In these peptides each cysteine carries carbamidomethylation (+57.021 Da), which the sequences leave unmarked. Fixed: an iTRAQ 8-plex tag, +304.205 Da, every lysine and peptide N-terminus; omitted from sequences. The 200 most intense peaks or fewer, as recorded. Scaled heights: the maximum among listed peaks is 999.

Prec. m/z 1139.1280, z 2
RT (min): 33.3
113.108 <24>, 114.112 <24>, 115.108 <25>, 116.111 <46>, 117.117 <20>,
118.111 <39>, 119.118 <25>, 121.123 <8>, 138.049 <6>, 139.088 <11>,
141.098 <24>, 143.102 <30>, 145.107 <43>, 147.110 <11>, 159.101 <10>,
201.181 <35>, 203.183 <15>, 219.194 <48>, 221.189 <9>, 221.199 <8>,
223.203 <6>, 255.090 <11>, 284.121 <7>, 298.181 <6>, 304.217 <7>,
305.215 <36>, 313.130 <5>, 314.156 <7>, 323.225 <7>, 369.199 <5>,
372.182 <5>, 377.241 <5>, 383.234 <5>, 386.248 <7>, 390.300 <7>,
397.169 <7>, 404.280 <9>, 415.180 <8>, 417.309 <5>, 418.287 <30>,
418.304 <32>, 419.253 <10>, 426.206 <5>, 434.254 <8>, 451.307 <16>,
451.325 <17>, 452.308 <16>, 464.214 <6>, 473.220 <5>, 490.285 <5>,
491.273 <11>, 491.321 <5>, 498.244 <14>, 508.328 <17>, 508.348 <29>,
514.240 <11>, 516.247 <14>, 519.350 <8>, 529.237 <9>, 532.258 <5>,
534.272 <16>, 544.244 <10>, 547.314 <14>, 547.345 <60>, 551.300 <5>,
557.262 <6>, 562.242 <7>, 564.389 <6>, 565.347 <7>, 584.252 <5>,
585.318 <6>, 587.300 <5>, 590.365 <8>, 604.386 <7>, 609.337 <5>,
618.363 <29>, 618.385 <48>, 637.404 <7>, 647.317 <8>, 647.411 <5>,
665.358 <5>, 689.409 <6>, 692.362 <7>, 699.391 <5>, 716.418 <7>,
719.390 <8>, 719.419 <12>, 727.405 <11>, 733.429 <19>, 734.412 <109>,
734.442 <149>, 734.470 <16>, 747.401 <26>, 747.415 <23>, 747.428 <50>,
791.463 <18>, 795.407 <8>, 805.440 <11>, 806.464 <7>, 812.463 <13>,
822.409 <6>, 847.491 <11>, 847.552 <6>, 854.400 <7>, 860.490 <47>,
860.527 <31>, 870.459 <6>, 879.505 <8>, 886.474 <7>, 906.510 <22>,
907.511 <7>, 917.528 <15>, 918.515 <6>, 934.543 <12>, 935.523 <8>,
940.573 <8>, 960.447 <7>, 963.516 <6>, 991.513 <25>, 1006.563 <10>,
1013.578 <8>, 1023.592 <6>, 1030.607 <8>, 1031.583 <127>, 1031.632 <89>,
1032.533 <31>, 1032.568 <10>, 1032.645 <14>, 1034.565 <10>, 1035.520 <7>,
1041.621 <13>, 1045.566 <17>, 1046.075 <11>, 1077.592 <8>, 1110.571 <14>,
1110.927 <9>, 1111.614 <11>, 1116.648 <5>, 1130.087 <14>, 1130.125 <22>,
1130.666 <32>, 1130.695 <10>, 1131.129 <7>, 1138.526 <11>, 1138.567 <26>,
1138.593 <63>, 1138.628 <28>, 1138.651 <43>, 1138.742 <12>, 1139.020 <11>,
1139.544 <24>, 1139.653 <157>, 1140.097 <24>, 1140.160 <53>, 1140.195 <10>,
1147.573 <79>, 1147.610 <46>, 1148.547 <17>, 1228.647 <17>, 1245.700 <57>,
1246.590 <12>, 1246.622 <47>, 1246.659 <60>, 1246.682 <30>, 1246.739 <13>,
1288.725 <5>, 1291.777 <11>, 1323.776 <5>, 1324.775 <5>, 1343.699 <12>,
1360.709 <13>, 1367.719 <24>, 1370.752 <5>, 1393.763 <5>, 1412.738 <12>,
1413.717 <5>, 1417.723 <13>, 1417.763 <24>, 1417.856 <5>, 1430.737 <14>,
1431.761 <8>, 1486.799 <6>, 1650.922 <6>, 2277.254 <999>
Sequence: LEAELGDDVPSLPEGK (confident, 99%)
Mods: only the fixed ones
Monoisotopic mass: 2276.2361 Da
Precursor mass error: +2.3 ppm
Matched intensity: 47%
Bond coverage: 14 of 15
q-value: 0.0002
Protein match: Coatomer subunit alpha (Ahy_A09g042704, A0A445BGN3)
Measured neutral mass: 2276.241 Da
Residues the ladder does not order: P13-E14
Ions assigned: 113.108 [reporter ion], 114.112 [reporter ion], 115.108 [reporter ion], 116.111 [reporter ion], 117.117 [reporter ion], 118.111 [reporter ion], 119.118 [reporter ion], 121.123 [reporter ion], 305.215 [cleaved tag], 390.300 [a1+], 418.304 [b1+], 451.325 [y1+], 491.321 [y2-NH3+], 508.348 [y2+], 519.350 [a2+], 547.345 [b2+], 618.385 [b3+], 716.418 [y4-H2O+], 734.442 [y4+], 747.415 [b4+], 860.490 [b5+], 917.528 [b6+], 934.543 [y6+], 1013.578 [y7-H2O+], 1032.533 [b7+], 1130.125 [precursor-H2O++], 1130.666 [y8+], 1147.573 [b8+], 1228.647 [b9-H2O+], 1245.700 [y9+], 1246.659 [b9+], 1343.699 [b10+], 1360.709 [y10+], 1412.738 [b11-H2O+], 1417.763 [y11+], 1430.737 [b11+], 2277.254 [precursor+]

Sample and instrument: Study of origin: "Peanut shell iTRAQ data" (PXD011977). The biological source of the sample is Arachis hypogaea. Peptides were produced with trypsin as the protease. Data acquired on TripleTOF 5600.